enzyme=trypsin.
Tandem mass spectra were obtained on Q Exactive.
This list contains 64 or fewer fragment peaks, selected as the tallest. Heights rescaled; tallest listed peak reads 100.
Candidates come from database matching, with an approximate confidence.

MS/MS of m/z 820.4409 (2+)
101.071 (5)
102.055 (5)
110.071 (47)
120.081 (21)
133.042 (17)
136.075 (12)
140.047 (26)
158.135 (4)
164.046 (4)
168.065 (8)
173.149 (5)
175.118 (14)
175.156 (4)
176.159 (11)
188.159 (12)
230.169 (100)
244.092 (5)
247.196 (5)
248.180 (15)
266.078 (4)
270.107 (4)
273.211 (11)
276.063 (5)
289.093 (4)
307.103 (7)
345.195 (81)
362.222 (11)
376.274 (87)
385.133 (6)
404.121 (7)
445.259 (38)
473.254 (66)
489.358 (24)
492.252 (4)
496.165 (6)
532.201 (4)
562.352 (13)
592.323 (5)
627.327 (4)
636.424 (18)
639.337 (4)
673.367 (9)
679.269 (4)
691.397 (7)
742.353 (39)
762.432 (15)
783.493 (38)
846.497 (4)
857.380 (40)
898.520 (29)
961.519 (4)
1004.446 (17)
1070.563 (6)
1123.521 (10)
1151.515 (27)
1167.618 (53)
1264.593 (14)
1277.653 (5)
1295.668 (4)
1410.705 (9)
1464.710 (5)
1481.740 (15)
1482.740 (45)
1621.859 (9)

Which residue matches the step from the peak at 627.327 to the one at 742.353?
gap=115.026; residue=aspartate (D); residue mass=115.027

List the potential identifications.
[TMT6plex]-DQPGDDFFIK[TMT6plex] (secure)

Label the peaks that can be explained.
immonium Q: 101.071
immonium F: 120.081
intact tag: 230.169
internal PGD: 270.107
b1: 345.195
y1: 376.274
internal PGDD: 385.133
a2: 445.259
b2: 473.254
y2: 489.358
internal PGDDF: 532.201
b4: 627.327
y3: 636.424
y9-H2O++: 639.337
internal PGDDFF: 679.269
b5: 742.353
y4: 783.493
b6: 857.380
y5: 898.520
b7: 1004.446
y7: 1070.563
a8: 1123.521
b8: 1151.515
y8: 1167.618
b9: 1264.593
y9: 1295.668